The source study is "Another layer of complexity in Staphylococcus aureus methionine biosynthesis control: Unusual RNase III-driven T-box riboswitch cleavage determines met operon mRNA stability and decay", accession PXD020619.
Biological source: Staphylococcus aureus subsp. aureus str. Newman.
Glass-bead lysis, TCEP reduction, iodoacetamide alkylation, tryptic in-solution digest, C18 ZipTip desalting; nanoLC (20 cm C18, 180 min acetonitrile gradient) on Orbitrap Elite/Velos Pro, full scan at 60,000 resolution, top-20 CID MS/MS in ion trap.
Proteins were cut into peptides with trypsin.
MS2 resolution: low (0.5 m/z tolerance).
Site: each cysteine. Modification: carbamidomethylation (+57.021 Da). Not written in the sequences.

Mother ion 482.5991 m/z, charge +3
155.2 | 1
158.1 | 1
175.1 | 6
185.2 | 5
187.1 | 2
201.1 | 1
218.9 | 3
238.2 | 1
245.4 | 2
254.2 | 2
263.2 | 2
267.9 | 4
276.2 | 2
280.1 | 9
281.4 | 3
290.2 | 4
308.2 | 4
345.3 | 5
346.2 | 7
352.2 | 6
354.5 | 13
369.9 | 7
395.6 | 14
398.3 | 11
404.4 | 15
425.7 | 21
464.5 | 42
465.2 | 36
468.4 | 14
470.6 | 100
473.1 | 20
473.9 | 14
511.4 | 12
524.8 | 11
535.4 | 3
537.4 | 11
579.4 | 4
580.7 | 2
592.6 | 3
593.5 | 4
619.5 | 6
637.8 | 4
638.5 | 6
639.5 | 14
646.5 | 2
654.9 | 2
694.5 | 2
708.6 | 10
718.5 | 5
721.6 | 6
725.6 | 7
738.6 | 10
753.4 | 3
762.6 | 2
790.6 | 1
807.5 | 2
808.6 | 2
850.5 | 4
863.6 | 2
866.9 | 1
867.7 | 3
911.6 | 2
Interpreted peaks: 280.1 [b2]; 369.9 [y7++]; 398.3 [y4]; 404.4 [b7++]; 468.4 [b8++]; 511.4 [y5]; 524.8 [b9++]; 579.4 [b5]; 639.5 [y6]; 646.5 [b12++]; 708.6 [b6]; 738.6 [y7]; 807.5 [b7]; 867.7 [y8]
What it could be:
* IR(+10.01)NNAEVQLGADK(+8.01): firm
Monoisotopic mass: 1444.7753 Da
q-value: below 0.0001
Precursor neutral mass: 1444.775 Da